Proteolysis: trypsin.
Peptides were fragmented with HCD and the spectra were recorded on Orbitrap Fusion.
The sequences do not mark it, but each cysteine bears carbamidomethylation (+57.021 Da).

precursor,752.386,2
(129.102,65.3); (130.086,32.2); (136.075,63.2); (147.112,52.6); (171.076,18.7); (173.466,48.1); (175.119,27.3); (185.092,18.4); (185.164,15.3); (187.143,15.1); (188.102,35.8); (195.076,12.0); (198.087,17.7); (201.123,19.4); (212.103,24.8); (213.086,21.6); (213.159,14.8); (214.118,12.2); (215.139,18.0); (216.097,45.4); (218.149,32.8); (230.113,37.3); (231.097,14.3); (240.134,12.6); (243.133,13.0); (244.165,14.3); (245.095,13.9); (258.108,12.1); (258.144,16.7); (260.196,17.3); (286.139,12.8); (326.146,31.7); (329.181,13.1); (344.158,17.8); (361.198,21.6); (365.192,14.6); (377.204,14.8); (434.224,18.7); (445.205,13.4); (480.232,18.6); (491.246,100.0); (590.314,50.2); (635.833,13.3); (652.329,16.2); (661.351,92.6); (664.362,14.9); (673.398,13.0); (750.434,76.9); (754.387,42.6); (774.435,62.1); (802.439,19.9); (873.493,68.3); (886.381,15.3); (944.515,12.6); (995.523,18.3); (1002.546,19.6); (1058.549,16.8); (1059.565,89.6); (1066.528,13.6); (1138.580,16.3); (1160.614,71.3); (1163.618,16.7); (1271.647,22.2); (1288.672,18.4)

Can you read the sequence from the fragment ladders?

The precursor ion at m/z 752.386 carries charge 2+, so its neutral mass is 1502.757 Da.

The y ions, taken from the C-terminus, build up from water plus a proton (19.018):
y1 147.112: +128.094 = K
y2 218.149: +71.037 = A
y4 434.224: +216.075 = perhaps D + T, or E + S (order unknown)
y5 491.246: +57.022 = G
y6 590.314: +99.068 = V
y7 661.351: +71.037 = A
y8 774.435: +113.084 = L/I
y10 1002.546: +228.111 = perhaps D + L/I, or E + V, or M + P (order unknown)
y11 1059.565: +57.019 = G
y12 1160.614: +101.049 = T
y13 1288.672: +128.058 = Q
Beyond the last y ion, up to the whole peptide (MH+): 215.09 = perhaps N + T, or Q + S (order unknown)

b ladder as read from the N-terminus, with a proton (1.007) as the base:
b2 216.097: +215.090 = perhaps N + T, or Q + S (order unknown)
b3 344.158: +128.061 = Q
b4 445.205: +101.047 = T

These steps get as far as [215.090]QTG[228.111]LAVG[216.075]AK, leaving the gaps open. L = Leu or Ile.

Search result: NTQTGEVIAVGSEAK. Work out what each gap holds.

The gap of 215.090 is NT, calculated 215.091.
The gap of 228.111 is EV, calculated 228.111.
The gap of 216.075 is SE, calculated 216.075.
Calculated mass 1502.758 Da; observed 1502.757 Da.

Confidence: very high
Assignments:
129.102  y1-H2O
130.086  y1-NH3
147.112  y1
185.164  int VI-CO
188.102  a2
198.087  b2-H2O
201.123  y2-NH3
212.103  int TQ-H2O
213.159  int VI
216.097  b2
218.149  y2
230.113  int TQ
286.139  int GEV
326.146  b3-H2O
329.181  y3-H2O
344.158  b3
434.224  y4
445.205  b4
491.246  y5
590.314  y6
635.833  y13-H2O^2
661.351  y7
774.435  y8
995.523  b10-H2O
1002.546  y10
1059.565  y11
1160.614  y12
1271.647  y13-NH3
1288.672  y13